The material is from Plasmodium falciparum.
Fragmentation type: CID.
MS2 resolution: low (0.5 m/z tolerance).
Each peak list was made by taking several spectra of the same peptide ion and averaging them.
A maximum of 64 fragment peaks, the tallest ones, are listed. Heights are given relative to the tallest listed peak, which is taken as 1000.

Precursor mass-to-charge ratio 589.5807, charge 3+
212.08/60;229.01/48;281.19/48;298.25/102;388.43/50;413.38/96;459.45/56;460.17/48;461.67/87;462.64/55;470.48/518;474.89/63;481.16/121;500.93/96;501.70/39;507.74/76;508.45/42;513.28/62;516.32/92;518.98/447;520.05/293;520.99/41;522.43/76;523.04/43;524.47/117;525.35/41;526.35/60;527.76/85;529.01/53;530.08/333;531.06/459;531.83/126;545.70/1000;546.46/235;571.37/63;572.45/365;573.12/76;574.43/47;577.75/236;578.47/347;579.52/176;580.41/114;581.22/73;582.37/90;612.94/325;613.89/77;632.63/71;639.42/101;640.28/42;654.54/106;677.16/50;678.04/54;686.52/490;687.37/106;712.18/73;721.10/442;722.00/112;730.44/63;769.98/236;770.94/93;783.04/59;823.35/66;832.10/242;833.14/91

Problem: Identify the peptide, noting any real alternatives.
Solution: NNS(+79.97)M(+15.99)DAVNSVNHVNR
Confidence: confident, 98%
Runners-up: none

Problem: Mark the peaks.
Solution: 212.08 [b2-NH3], 229.01 [b2], 298.25 [b3-H3PO4], 413.38 [y7^2], 470.48 [y8^2], 612.94 [y11^2], 639.42 [y5], 640.28 [y5 M+1], 686.52 [y12^2], 712.18 [b6-NH3], 721.10 [y13-H3PO4^2], 769.98 [y13^2]

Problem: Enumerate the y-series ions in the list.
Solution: y5, y7, y8, y11, y12 and y13.

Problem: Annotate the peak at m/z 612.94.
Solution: m/z 612.94 is identified as y11^2, representing the last 11 residues (DAVNSVNHVNR), charge 2+.

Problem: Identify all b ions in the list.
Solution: b2.